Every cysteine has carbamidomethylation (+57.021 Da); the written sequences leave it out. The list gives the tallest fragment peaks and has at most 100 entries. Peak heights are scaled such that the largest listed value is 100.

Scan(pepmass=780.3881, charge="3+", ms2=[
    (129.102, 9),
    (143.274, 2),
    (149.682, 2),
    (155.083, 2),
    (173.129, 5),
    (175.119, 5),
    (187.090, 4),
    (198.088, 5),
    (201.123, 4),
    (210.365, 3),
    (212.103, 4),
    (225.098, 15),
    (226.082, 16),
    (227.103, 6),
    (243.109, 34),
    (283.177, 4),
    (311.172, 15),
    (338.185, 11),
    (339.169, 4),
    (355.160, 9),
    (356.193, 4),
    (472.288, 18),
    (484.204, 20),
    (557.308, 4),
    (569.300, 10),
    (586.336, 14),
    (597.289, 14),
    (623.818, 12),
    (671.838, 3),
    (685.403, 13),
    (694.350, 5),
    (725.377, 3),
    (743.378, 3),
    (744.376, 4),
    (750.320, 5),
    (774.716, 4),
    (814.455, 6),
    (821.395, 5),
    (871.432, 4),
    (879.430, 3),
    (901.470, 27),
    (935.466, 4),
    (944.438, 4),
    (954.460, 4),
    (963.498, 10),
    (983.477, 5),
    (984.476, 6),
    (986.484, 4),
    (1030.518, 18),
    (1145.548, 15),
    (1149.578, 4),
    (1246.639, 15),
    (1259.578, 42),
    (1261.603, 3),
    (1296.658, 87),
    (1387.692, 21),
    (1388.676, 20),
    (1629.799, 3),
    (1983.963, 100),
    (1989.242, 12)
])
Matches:
* QNIPEQEIKNDESEVNPVTR, confident
Modified residues: none
Molecular formula: C97H159N29O38
Calculated monoisotopic mass: 2338.1401 Da
Precursor mass error: +1.0 ppm
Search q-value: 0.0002
Source protein: Protein AATF (LOC113506159, A0A7E5WWA5)
Observed mass: 2338.142 Da
Order not fixed by the main ion series: Q1-N2, P4-E5, E7-I8, P17-T19
Fragment annotation:
y(1): 175.119
y(4): 472.288
y(5): 586.336
y(6): 685.403
y(7): 814.455
y(8): 901.470
y(9): 1030.518
y(10): 1145.548
y(11): 1259.578
y(12): 1387.692
y(12)++: 694.350
y(14): 1629.799
y(15)++: 879.430
y(17): 1983.963
b(2): 243.109
b(3): 356.193
y(5)-NH3: 569.300
y(17)-H2O++: 983.477
b(2)-H2O: 225.098
b(2)-NH3: 226.082
b(3)-H2O: 338.185
b(3)-NH3: 339.169
b(7)-H2O: 821.395
b(8)-NH3: 935.466
parent-NH3+++: 774.716
internal VT-CO: 173.129
internal VT: 201.123
internal NP: 212.103
internal PE: 227.103
internal VNP: 311.172
internal PEQ: 355.160
internal PEQE: 484.204
internal PEQEI: 597.289

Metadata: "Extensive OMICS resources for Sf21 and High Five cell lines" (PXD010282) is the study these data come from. The study's record names Spodoptera frugiperda and Trichoplusia ni. Sample details: strain: High Five; material: cells; extract: tryptic peptides, high pH reversed-phase prefractionated; method: MaxQuant Andromeda peak list, HCD FTMS. Proteolysis: trypsin. These are deconvoluted peaks, so an ion of higher charge, the precursor included, can appear at its 1+ m/z.